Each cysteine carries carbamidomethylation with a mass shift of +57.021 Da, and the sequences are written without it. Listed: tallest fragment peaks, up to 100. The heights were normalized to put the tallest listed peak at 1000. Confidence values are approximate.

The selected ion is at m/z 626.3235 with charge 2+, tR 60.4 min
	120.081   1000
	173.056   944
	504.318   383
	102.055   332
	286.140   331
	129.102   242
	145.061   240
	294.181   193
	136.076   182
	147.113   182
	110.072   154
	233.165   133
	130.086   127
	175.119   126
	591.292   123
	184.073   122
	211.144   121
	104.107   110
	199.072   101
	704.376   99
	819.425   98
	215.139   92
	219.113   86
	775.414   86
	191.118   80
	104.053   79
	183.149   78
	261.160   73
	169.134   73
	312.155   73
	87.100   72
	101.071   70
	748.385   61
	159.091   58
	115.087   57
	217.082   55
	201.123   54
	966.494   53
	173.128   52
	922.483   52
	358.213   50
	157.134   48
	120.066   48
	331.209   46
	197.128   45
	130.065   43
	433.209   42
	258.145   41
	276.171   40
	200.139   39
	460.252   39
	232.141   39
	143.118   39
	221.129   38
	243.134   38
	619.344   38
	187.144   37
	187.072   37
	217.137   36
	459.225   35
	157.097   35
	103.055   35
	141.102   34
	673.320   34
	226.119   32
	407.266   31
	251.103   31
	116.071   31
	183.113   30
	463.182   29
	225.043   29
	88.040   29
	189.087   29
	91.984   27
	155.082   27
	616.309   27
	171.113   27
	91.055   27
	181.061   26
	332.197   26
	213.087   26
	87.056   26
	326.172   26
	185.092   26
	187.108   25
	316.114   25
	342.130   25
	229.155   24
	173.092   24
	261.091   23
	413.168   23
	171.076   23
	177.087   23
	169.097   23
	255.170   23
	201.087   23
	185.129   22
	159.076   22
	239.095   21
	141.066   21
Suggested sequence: ESLFAIMEVGR - firm
Mass error: -0.4 ppm
Explained intensity: 31%
Cleavages seen: 9 of 10
Observed mass: 1250.632 Da
Peak labels: a1 (102.055); imm(M) (104.053); imm(F) (120.081); y1 (175.119); a2 (189.087); b2-H2O (199.072); b2 (217.082); y2 (232.141); int(EVG) (286.140); b3-H2O (312.155); y3 (331.209); int(LFA) (332.197); b4-H2O (459.225); y4 (460.252); y5 (591.292); y6 (704.376); y7 (775.414); y8 (922.483)

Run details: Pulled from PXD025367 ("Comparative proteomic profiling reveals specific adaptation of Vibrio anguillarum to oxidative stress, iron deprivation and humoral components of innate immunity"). Conditions of this sample: organism: Vibrio anguillarum. Peptides were generated by digestion with trypsin. Acquired on Q Exactive with HCD.